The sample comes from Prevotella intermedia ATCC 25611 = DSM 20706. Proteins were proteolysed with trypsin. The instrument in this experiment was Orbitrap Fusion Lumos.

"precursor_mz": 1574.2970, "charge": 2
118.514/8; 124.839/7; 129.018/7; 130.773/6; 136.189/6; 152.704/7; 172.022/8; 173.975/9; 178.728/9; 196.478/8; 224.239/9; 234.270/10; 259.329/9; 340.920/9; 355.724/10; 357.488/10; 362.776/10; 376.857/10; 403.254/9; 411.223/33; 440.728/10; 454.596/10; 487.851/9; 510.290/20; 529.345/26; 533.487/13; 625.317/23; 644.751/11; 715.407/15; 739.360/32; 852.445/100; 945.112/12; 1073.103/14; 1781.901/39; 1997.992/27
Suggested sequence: [+26.0157]-LGVDVDNLWISQPDNGEQALEIADQLIR
Match confidence: possible, 40%
Competing matches: another sequence or form (possible, 60%)
Neutral mass: 3146.579 Da
Labelled peaks:
| m/z | ion |
|---|---|
| 852.445 | b8 |
| 1781.901 | y16 |
| 411.223 | b4 |
| 739.360 | b7 |
| 529.345 | y4 |
| 625.317 | b6 |
| 510.290 | b5 |
| 715.407 | y6 |